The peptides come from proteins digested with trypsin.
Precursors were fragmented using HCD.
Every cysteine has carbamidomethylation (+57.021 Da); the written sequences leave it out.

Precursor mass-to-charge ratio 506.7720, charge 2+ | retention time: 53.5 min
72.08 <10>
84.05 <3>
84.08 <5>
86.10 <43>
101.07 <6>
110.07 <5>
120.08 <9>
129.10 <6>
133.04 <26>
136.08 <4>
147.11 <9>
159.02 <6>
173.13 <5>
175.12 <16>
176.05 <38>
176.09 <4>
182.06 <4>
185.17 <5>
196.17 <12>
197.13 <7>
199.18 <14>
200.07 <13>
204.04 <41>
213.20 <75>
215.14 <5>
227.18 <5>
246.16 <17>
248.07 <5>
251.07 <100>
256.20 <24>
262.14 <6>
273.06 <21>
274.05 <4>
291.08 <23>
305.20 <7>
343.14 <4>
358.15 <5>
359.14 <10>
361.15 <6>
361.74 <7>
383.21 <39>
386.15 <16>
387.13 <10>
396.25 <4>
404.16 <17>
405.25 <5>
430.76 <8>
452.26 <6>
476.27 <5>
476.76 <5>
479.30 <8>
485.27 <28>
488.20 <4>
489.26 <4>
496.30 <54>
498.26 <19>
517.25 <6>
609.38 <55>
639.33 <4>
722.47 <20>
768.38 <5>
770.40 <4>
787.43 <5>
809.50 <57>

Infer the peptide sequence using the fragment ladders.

With m/z 506.7720 and charge 2+, the precursor has a neutral mass of 1011.529 Da.

From the C-terminus, the y series, with water plus one proton (19.018) as its origin:
y1 175.12: +156.10 = R
y2 246.16: +71.04 = A
y3 383.21: +137.05 = H
y4 496.30: +113.09 = L/I
y5 609.38: +113.08 = L/I
y6 722.47: +113.09 = L/I
y7 809.50: +87.03 = S
Beyond the last y ion, up to the whole peptide (MH+): 203.04 = C(+57.02) with the terminal +43.01

In the b series, reading runs from the N-terminus and begins at a proton (1.007):
b1 204.04: +203.03 = C(+57.02) with the terminal +43.01
b2 291.08: +87.04 = S
b3 404.16: +113.08 = L/I
b4 517.25: +113.09 = L/I

For the matched peptide, [Carbamyl]-CSLLLHAR, the calculated mass is 1011.528 Da. The ladders do not distinguish L from I.

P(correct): 99%
Fragment matches:
m/z 809.50: y7
m/z 609.38: y5
m/z 496.30: y4
m/z 86.10: imm L/I
m/z 204.04: b1
m/z 383.21: y3
m/z 176.05: a1
m/z 133.04: imm C(cam)
m/z 291.08: b2
m/z 273.06: b2-H2O
m/z 722.47: y6
m/z 498.26: prec-NH3^2
m/z 404.16: b3
m/z 246.16: y2
m/z 386.15: b3-H2O
m/z 175.12: y1
m/z 199.18: internal LL-CO
m/z 361.74: y6^2
m/z 305.20: y5^2
m/z 517.25: b4
m/z 405.25: y7^2
m/z 110.07: imm H
m/z 227.18: internal LL
m/z 396.25: y7-H2O^2